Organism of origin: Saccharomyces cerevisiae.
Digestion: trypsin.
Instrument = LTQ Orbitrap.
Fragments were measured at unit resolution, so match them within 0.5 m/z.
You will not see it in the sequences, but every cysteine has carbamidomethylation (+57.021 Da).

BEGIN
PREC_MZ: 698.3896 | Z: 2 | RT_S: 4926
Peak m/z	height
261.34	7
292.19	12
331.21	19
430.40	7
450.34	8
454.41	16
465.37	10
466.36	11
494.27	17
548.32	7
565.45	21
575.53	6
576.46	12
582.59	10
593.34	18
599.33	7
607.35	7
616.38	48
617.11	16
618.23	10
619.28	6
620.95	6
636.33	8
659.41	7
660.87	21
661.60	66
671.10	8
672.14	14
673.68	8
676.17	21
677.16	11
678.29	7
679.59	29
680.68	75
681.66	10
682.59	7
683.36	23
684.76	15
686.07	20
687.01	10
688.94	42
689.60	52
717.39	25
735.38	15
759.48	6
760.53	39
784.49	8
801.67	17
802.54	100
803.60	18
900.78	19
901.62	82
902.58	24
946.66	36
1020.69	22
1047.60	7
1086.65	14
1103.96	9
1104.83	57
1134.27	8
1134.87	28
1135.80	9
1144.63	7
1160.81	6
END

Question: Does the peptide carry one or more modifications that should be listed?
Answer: Yes. Mods: a heavy SILAC label on K12.

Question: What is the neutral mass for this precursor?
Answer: 1394.765 Da, where the mass equals 2 times (m/z − 1.00728).

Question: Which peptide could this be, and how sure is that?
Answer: YQGTWVPLNIAK(+6)
Confidence: high

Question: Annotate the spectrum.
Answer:
292.19 → b2+
331.21 → b3-H2O+
450.34 → b4+
617.11 → y11++
636.33 → b5+
661.60 → y6+
689.60 → prec-H2O++
717.39 → b6-H2O+
735.38 → b6+
760.53 → y7+
946.66 → y8+
1047.60 → y9+
1086.65 → y10-H2O+
1104.83 → y10+
1144.63 → a10+

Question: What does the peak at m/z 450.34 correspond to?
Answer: At m/z 450.34 the ion is b4+, which denotes the first 4 residues (YQGT), charge 1+.